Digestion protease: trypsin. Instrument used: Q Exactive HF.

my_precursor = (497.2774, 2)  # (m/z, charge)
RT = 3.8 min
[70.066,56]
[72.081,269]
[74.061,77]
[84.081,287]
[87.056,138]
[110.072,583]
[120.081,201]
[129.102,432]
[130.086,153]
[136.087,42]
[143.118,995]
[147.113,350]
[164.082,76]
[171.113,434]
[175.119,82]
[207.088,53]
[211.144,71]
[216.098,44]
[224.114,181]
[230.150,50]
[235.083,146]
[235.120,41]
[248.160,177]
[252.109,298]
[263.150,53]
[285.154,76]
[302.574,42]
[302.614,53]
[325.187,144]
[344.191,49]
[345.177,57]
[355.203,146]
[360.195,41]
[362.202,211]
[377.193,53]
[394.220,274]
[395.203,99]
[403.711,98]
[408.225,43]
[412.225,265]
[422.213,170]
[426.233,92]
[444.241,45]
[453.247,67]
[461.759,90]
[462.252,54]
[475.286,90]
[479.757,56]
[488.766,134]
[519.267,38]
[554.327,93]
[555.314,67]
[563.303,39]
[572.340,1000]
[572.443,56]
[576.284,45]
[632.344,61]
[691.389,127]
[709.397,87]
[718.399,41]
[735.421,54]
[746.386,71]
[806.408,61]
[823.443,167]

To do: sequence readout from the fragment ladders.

A neutral mass of 992.540 Da follows from the precursor at m/z 497.2774 with charge 2+.

y series, C-terminal end first, starting from the mass of water plus a proton (19.018):
y1 147.113: +128.095 = K
y2 248.160: +101.047 = T
y3 362.202: +114.042 = N
y4 475.286: +113.084 = L/I
y5 572.340: +97.054 = P
y6 709.397: +137.057 = H
y7 823.443: +114.046 = N
From the final y ion to the full peptide (MH+): 170.10 = perhaps A + V, or G + L/I (order unknown)

We read the b series from the N-terminus, starting from a proton (1.007):
b2 171.113: +170.106 = perhaps A + V, or G + L/I (order unknown)
b3 285.154: +114.041 = N
b4 422.213: +137.059 = H
b5 519.267: +97.054 = P
b6 632.344: +113.077 = L/I
b7 746.386: +114.042 = N
MH+ minus water minus the last b ion: 229.15 = perhaps K + T (order unknown)

Combined: <gap 170.106>NHPLNTK. These steps give only the mass of each gap. Each L may be isoleucine.

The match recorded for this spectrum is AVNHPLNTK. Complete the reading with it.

The gap of 170.106 is AV, calculated 170.106.
Total: 992.540 Da calculated, 992.540 Da from the precursor.

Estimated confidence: 0.99
Explained peaks:
70.066 → immonium P
72.081 → immonium V
74.061 → immonium T
84.081 → immonium K-NH3
87.056 → immonium N
110.072 → immonium H
129.102 → y1-H2O
130.086 → y1-NH3
143.118 → a2
147.113 → y1
171.113 → b2
211.144 → int PL
216.098 → int NT
224.114 → int NH-CO
230.150 → y2-H2O
235.120 → int HP
248.160 → y2
252.109 → int NH
285.154 → b3
325.187 → int PLN
344.191 → y3-H2O
345.177 → y3-NH3
355.203 → y6 2+
362.202 → y3
394.220 → a4
403.711 → y7-NH3 2+
412.225 → y7 2+
422.213 → b4
426.233 → int PLNT
453.247 → y8-NH3 2+
461.759 → y8 2+
475.286 → y4
488.766 → parent-NH3 2+
519.267 → b5
554.327 → y5-H2O
555.314 → y5-NH3
572.340 → y5
632.344 → b6
691.389 → y6-H2O
709.397 → y6
718.399 → a7
746.386 → b7
806.408 → y7-NH3
823.443 → y7